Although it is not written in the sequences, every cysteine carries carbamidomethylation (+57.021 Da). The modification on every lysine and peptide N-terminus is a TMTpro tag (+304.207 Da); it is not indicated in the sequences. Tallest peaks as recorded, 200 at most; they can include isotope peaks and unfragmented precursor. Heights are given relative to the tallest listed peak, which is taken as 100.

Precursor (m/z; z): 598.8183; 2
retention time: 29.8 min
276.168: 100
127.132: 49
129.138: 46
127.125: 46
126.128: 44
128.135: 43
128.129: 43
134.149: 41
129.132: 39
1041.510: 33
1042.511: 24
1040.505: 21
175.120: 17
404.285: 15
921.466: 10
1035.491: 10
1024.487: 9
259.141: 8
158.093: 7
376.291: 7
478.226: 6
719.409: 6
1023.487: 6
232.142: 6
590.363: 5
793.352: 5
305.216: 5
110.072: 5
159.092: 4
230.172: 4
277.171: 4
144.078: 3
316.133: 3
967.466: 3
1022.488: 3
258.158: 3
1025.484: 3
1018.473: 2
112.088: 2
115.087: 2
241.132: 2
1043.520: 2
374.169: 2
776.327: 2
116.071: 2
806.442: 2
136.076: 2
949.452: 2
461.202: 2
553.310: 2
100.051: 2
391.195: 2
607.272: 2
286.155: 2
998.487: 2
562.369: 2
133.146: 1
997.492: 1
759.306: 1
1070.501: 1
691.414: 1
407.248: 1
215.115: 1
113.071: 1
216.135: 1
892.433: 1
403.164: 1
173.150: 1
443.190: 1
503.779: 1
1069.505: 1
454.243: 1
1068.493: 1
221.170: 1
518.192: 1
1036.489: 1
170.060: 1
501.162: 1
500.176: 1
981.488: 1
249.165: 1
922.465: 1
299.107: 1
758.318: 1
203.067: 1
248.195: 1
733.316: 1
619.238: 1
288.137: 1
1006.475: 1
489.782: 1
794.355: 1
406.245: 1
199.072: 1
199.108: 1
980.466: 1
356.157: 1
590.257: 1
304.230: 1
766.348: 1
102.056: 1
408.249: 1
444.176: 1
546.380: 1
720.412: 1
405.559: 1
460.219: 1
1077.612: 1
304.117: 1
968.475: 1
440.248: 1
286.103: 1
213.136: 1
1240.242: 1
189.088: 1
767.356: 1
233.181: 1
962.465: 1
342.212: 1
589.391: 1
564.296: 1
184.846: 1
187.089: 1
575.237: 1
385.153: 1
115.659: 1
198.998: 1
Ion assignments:
| m/z | ion |
|---|---|
| 175.120 | y1 |
| 276.168 | y2 |
| 391.195 | y3 |
| 478.226 | y4 |
| 607.272 | y5 |
| 793.352 | y6 |
| 404.285 | b1 |
| 590.363 | b2 |
| 719.409 | b3 |
| 806.442 | b4 |
| 921.466 | b5 |
| 158.093 | y1-NH3 |
| 258.158 | y2-H2O |
| 259.141 | y2-NH3 |
| 374.169 | y3-NH3 |
| 460.219 | y4-H2O |
| 461.202 | y4-NH3 |
| 776.327 | y6-NH3 |
| 376.291 | a1 |
| 562.369 | a2 |
| 691.414 | a3 |
| 203.067 | SD internal |
| 286.103 | SDT-H2O internal |
| 288.137 | WE-CO internal |
| 304.117 | SDT internal |
| 316.133 | WE internal |
| 385.153 | WES-H2O internal |
| 403.164 | WES internal |
| 518.192 | WESD internal |
| 102.056 | Imm-E |
| 112.088 | Imm-R-NH3 |
| 159.092 | Imm-W |
| 305.216 | intact tag |
| 126.128 | reporter |
| 127.125 | reporter |
| 127.132 | reporter |
| 128.129 | reporter |
| 128.135 | reporter |
| 129.132 | reporter |
| 129.138 | reporter |
| 133.146 | reporter |
| 134.149 | reporter |
| 277.171 | y2 isotope |
| 720.412 | b3 isotope |
| 794.355 | y6 isotope |
| 922.465 | b5 isotope |
Assignment: VWESDTR
Certainty: 0.99
Lower-ranked matches: none found
Modified residues: only the fixed ones; Molecular formula: C46[13C]7H82N12[15N]2O17; Precursor mass error: +5.2 ppm; Intensity explained: 74%; Backbone bonds with an ion: 6 of 6; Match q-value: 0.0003; Protein: Arf-GAP with GTPase, ANK repeat and PH domain-containing protein 2 (Agap2, Q3UHD9); Location: 1004-1010; Residues whose order the peaks leave open: none

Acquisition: The origin of the sample is Mus musculus. Conditions of this sample: material: medial prefrontal cortex. Enzymatic digestion was performed using trypsin. Acquired on Orbitrap Fusion Lumos.